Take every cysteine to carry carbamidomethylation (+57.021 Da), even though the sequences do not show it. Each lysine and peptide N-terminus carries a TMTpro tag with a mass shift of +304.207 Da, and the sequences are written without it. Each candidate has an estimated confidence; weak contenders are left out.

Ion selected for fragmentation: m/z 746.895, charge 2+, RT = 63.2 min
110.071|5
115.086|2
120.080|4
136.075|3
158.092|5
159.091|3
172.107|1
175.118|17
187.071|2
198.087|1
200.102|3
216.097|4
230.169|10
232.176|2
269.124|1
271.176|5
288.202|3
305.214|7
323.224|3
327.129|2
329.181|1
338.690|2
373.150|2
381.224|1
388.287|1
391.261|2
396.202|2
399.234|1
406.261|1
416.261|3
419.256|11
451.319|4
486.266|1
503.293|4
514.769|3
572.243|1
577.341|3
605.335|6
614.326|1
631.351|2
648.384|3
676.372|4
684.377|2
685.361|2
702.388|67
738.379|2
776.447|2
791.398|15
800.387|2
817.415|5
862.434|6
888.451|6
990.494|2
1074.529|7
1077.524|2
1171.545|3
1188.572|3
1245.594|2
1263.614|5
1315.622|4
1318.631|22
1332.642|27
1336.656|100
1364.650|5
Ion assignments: y6 = 702.388 | y1 = 175.118 | b4 = 791.398 | b1 = 419.256 | intact tag = 305.214 | y9 = 1074.529 | b2 = 605.335 | b5 = 862.434 | y8 = 888.451 | y1-NH3 = 158.092 | y7 = 817.415 | y2-NH3 = 271.176 | b3 = 676.372 | internal QS = 216.097 | y4 = 503.293 | y2 = 288.202 | a2 = 577.341 | internal AQ = 200.102 | y3 = 416.261 | a3 = 648.384 | imm W = 159.091 | y5 = 631.351 | y7-NH3 = 800.387 | b6 = 990.494 | y6-H2O = 684.377 | internal WAD = 373.150 | internal AD = 187.071 | y6-NH3 = 685.361 | a1 = 391.261 | prec-NH3++ = 738.379 | b7 = 1077.524 | y3-NH3 = 399.234 | y4-NH3 = 486.266 | internal QS-H2O = 198.087 | internal SQL = 329.181 | y5-NH3 = 614.326 | internal AQ-CO = 172.107
Call: NWADAQSQLR
Estimated probability: 99%
Modified residues: only the fixed ones
Molecular formula: C58[13C]7H102N18[15N]2O20
Bond coverage: 9 of 9
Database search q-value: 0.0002
Protein's organism: Mus musculus
Neutral mass: 1491.775 Da

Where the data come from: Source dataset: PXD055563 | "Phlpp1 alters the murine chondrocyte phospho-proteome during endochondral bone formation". organism=Mus musculus. Sample details: material: chondrocytes; extract: total protein (unenriched); fraction: 02. The proteins underwent trypsin digestion. Which instrument? Orbitrap Fusion Lumos.